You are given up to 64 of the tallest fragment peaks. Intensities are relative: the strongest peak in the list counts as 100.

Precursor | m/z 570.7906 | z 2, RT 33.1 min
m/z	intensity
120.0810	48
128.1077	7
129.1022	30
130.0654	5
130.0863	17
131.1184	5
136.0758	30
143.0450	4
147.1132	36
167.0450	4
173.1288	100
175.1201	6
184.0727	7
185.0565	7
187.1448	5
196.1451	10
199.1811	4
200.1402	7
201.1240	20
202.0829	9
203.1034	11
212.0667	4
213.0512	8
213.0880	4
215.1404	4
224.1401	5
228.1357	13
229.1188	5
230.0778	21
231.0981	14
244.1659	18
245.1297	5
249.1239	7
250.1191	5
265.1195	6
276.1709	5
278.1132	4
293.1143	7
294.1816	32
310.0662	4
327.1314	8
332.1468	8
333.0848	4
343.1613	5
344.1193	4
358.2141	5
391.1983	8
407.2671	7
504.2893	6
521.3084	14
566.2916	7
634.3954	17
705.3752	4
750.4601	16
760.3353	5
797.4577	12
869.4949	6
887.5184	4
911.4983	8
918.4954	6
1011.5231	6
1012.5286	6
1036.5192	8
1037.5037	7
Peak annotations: y1 (147.1132), y2 (294.1816), y3 (407.2671), y4 (521.3084), y5 (634.3954), y6 (797.4577), y7 (911.4983), b2 (230.0778), b3 (344.1193), y1-H2O (129.1022), y1-NH3 (130.0863), y2-H2O (276.1709), y4-NH3 (504.2893), b2-H2O (212.0667), b2-NH3 (213.0512), a2 (202.0829), internal NYL (391.1983), imm(F) (120.0810), imm(Y) (136.0758)
First choice: NDNYLNLFK (99%)
PTMs: none | Matched intensity: 44% | Bonds covered: 7 of 8 | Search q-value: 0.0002 | Precursor neutral mass: 1139.567 Da | Order taken from the database: N1-D2

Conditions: The protease here was trypsin. Fragmentation: HCD.